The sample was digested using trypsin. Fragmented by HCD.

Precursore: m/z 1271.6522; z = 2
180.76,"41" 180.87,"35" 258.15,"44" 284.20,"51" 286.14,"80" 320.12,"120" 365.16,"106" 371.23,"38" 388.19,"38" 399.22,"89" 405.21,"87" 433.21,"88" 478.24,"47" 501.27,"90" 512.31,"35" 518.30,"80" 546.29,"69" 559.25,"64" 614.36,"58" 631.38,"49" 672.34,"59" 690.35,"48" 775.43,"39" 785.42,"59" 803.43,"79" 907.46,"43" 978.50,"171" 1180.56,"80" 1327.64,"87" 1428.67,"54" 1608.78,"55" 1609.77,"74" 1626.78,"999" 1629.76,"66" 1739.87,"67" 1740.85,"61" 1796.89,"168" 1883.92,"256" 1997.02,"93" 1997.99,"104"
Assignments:
258.15	int LSG
284.20	int GLL
286.14	int DGL
320.12	b3
365.16	y3
371.23	int LLSG
399.22	int DGLL
405.21	a4
433.21	b4
478.24	y4
518.30	a5
546.29	b5
775.43	a8
785.42	b8-H2O
803.43	b8
907.46	y8
978.50	y9
1180.56	y11
1327.64	y12
1428.67	y13
1608.78	y15-H2O
1609.77	y15-NH3
1626.78	y15
1739.87	y16
1796.89	y17
1883.92	y18
1997.02	y19
Top hit: FDGLLLSGLPTTFSDASQTLISCR
P(correct): 99%
Calculated mass: 2541.2785 Da; Precursor mass error: +4.5 ppm; Residues whose order the peaks leave open: F1-G3, P10-T11, S14-D15, S17-L20, S22-R24